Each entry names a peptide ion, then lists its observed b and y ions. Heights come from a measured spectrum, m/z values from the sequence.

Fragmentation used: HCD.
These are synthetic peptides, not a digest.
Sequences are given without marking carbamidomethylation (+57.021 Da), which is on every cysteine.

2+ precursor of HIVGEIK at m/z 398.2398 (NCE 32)
  147.11  100 y(1)
  251.15  98 b(2)
  260.20  81 y(2)
  268.64  1 b(5)++
  273.17  1 y(5)++
  329.71  1 y(6)++
  350.22  19 b(3)
  389.24  12 y(3)
  407.24  9 b(4)
  446.26  20 y(4)
  536.28  83 b(5)
  545.33  76 y(5)
  649.37  12 b(6)
  658.41  45 y(6)

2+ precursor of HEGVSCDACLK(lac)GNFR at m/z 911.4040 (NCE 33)
  175.12  30 y(1)
  267.11  100 b(2)
  324.13  29 b(3)
  423.20  35 b(4)
  493.25  20 y(4)
  693.37  18 y(5)
  806.45  16 y(6)

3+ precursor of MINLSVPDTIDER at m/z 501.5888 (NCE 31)
  175.12  25 y(1)
  245.13  17 b(2)
  266.64  1 y(4)++
  304.16  100 y(2)
  317.16  2 y(5)++
  359.17  37 b(3)
  419.19  34 y(3)
  423.20  51 y(7)++
  472.26  8 b(4)
  532.27  17 y(4)
  559.29  10 b(5)
  633.32  49 y(5)
  658.36  6 b(6)
  686.36  1 y(12)++
  748.35  47 y(6)
  845.40  52 y(7)
  870.44  1 b(8)
  944.47  1 y(8)
  971.49  1 b(9)
  1031.50  1 y(9)

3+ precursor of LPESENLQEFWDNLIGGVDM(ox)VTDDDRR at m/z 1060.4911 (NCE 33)
  166.11  9 y(2)++
  175.12  47 y(1)
  211.14  43 b(2)
  223.63  10 y(3)++
  281.14  19 y(4)++
  331.22  100 y(2)
  340.19  27 b(3)
  389.18  9 y(6)++
  427.22  13 b(4)
  438.71  3 y(7)++
  446.25  36 y(3)
  512.23  25 y(8)++
  556.26  11 b(5)
  561.27  36 y(4)
  569.74  7 y(9)++
  647.79  7 y(11)++
  670.30  35 b(6)
  676.30  34 y(12)++
  676.30  34 y(5)
  732.84  14 y(13)++
  777.35  6 y(6)
  783.39  11 b(7)
  789.38  7 y(14)++
  846.40  41 y(15)++
  903.92  13 y(16)++
  911.45  8 b(8)
  996.96  18 y(17)++
  1023.45  31 y(8)
  1040.49  9 b(9)
  1070.49  26 y(18)++
  1135.01  29 y(19)++
  1187.56  3 b(10)
  1199.04  17 y(20)++
  1255.58  13 y(21)++
  1312.61  16 y(22)++
  1351.59  6 y(12)
  1373.64  4 b(11)
  1377.13  5 y(23)++
  1420.64  16 y(24)++
  1485.16  9 y(25)++
  1488.66  4 b(12)
  1503.18  10 b(26)++
  1533.69  5 y(26)++
  1602.71  5 b(13)
  1691.80  3 y(15)

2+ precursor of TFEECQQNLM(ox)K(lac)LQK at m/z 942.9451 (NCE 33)
  147.11  62 y(1)
  249.12  100 b(2)
  275.17  28 y(2)
  378.17  36 b(3)
  388.26  49 y(3)
  588.37  52 y(4)
  735.41  36 y(5)
  848.49  19 y(6)
  962.53  51 y(7)
  1090.59  25 y(8)
  1636.77  14 y(12)

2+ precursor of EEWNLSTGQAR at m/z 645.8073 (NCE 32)
  175.12  31 y(1)
  246.16  16 y(2)
  259.09  21 b(2)
  310.16  3 y(6)++
  366.70  1 y(7)++
  374.21  3 y(3)
  431.24  23 y(4)
  445.17  9 b(3)
  516.76  2 y(9)++
  532.28  32 y(5)
  559.21  9 b(4)
  619.32  100 y(6)
  672.30  2 b(5)
  732.40  43 y(7)
  846.44  47 y(8)
  860.38  1 b(7)
  1032.52  13 y(9)
  1161.56  7 y(10)

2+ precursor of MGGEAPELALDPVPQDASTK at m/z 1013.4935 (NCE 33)
  147.11  2 y(1)
  189.07  3 b(2)
  246.09  5 b(3)
  248.16  2 y(2)
  335.19  5 y(3)
  375.13  6 b(4)
  406.23  9 y(4)
  446.17  4 b(5)
  521.26  9 y(5)
  543.22  1 b(6)
  621.32  2 y(12)++
  649.32  2 y(6)
  672.27  2 b(7)
  746.37  100 y(7)
  785.35  4 b(8)
  790.91  1 y(15)++
  845.44  3 y(8)
  856.39  4 b(9)
  942.49  51 y(9)
  969.47  1 b(10)
  1057.52  12 y(10)
  1084.50  1 b(11)
  1170.60  7 y(11)
  1241.64  8 y(12)
  1354.72  3 y(13)
  1483.76  1 y(14)
  1580.82  5 y(15)
  1651.85  1 y(16)

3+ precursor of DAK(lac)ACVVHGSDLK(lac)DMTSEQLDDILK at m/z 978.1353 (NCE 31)
  147.11  30 y(1)
  187.07  9 b(2)
  187.14  1 y(3)++
  260.20  29 y(2)
  373.28  16 y(3)
  387.19  100 b(3)
  408.70  1 b(7)++
  422.74  1 y(7)++
  458.22  22 b(4)
  488.31  12 y(4)
  530.78  2 y(9)++
  581.30  1 y(10)++
  603.33  32 y(5)
  606.77  1 b(11)++
  716.42  17 y(6)
  804.40  6 y(13)++
  820.88  1 b(14)++
  844.48  16 y(7)
  886.40  1 b(15)++
  953.45  1 b(8)
  973.52  18 y(8)
  1010.47  7 b(9)
  1059.01  6 y(18)++
  1060.55  56 y(9)
  1108.54  3 y(19)++
  1158.08  2 y(20)++
  1161.60  43 y(10)
  1238.09  4 y(21)++
  1292.64  16 y(11)
  1337.10  3 b(23)++
  1407.67  26 y(12)
  1720.87  2 y(14)

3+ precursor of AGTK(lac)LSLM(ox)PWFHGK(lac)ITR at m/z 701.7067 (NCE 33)
  129.07  3 b(2)
  175.12  13 y(1)
  230.11  5 b(3)
  276.17  5 y(2)
  389.25  4 y(3)
  392.23  7 y(6)++
  430.23  7 b(4)
  465.76  3 y(7)++
  543.31  3 b(5)
  558.80  7 y(8)++
  589.37  3 y(4)
  607.33  70 y(9)++
  630.35  1 b(6)
  646.39  37 y(5)
  680.85  23 y(10)++
  737.39  6 y(11)++
  780.90  27 y(12)++
  783.45  49 y(6)
  837.45  24 y(13)++
  930.52  44 y(7)
  937.50  5 y(14)++
  1116.59  14 y(8)
  1213.65  100 y(9)
  1360.68  7 y(10)

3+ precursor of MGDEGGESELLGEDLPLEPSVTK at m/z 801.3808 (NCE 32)
  147.11  12 y(1)
  217.63  2 y(4)++
  248.16  10 y(2)
  304.10  1 b(3)
  347.23  2 y(3)
  433.14  3 b(4)
  434.26  2 y(4)
  435.75  26 y(8)++
  490.16  2 b(5)
  531.31  48 y(5)
  614.33  1 y(11)++
  660.36  5 y(6)
  676.22  9 b(7)
  699.38  1 y(13)++
  773.44  9 y(7)
  870.49  100 y(8)
  892.30  14 b(9)
  983.58  1 y(9)
  1005.38  20 b(10)
  1098.60  6 y(10)
  1107.54  2 y(21)++
  1118.47  5 b(11)
  1175.49  3 b(12)
  1227.65  1 y(11)
  1284.67  1 y(12)
  1304.53  4 b(13)
  1397.75  1 y(13)
  1419.56  3 b(14)

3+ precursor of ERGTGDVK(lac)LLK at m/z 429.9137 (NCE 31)
  147.11  100 y(1)
  187.14  2 y(3)++
  251.12  1 b(5)++
  260.20  42 y(2)
  286.15  9 b(2)
  287.20  10 y(4)++
  308.64  4 b(6)++
  336.74  2 y(5)++
  373.28  36 y(3)
  444.22  8 b(4)
  458.23  12 b(8)++
  501.24  5 b(5)
  501.80  2 y(9)++
  514.77  1 b(9)++
  571.31  15 b(10)++
  573.40  41 y(4)
  616.27  73 b(6)
  672.47  15 y(5)
  715.34  11 b(7)
  787.49  3 y(6)
  844.51  4 y(7)
  915.45  4 b(8)
  1028.54  2 b(9)

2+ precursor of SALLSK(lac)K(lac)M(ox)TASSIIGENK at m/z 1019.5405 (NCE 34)
  147.11  7 y(1)
  261.16  6 y(2)
  272.16  7 b(3)
  390.20  13 y(3)
  760.42  12 y(7)
  827.42  34 y(14)++
  918.49  18 y(9)
  1019.54  100 y(10)
  1019.54  100 b(8)

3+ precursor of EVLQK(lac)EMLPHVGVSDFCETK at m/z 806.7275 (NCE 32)
  147.11  39 y(1)
  229.12  100 b(2)
  248.16  34 y(2)
  342.20  23 b(3)
  342.65  8 y(5)++
  377.20  15 y(3)
  465.73  13 b(7)++
  470.26  12 b(4)
  522.28  1 b(8)++
  799.42  10 b(6)
  810.38  1 y(14)++
  930.46  3 b(7)
  1042.45  7 y(9)
  1086.01  1 b(18)++
  1140.60  3 b(9)
  1141.52  1 y(10)
  1375.63  2 y(12)